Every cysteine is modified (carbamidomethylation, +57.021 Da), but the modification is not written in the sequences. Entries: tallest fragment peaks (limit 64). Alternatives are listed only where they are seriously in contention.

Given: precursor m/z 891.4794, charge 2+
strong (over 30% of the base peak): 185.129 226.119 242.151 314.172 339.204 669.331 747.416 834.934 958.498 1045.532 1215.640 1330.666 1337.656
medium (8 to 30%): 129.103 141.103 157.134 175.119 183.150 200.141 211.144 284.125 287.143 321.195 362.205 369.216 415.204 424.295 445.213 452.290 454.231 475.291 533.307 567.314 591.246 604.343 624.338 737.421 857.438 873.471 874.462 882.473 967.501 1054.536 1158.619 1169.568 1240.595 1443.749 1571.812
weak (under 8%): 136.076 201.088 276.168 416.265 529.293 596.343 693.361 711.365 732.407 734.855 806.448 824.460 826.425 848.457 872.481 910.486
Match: IPQIDGLSPEQASGITR
Conf.: firm
Mods: none
Mass error: +6.9 ppm
Bonds covered: 13 of 16
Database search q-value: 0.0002
Protein: Dynein heavy chain, cytoplasmic (NEMVEDRAFT_v1g241316, A7RXA1)
Taxon: Nematostella vectensis
Observed mass: 1780.944 Da
Annotation: 175.119 -> y1, 183.150 -> a2, 211.144 -> b2, 226.119 -> int(PQ), 242.151 -> int(QI), 276.168 -> y2, 321.195 -> b3-H2O, 339.204 -> b3, 424.295 -> a4, 452.290 -> b4, 454.231 -> int(PQID), 533.307 -> y5, 567.314 -> b5, 596.343 -> a6, 604.343 -> y6, 624.338 -> b6, 732.407 -> y7, 737.421 -> b7, 806.448 -> b8-H2O, 824.460 -> b8, 826.425 -> y16-NH3²⁺, 834.934 -> y16²⁺, 882.473 -> precursor-H2O²⁺, 958.498 -> y9, 1045.532 -> y10, 1158.619 -> y11, 1215.640 -> y12, 1330.666 -> y13, 1443.749 -> y14, 1571.812 -> y15

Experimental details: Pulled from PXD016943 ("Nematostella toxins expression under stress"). Sample origin: Nematostella vectensis. Sample conditions: material: whole polyps (3 females pooled); strain: North Carolina population; treatment: control (20 °C, normal conditions). Protease used: trypsin. Mass spectrometer Q Exactive, fragmentation HCD.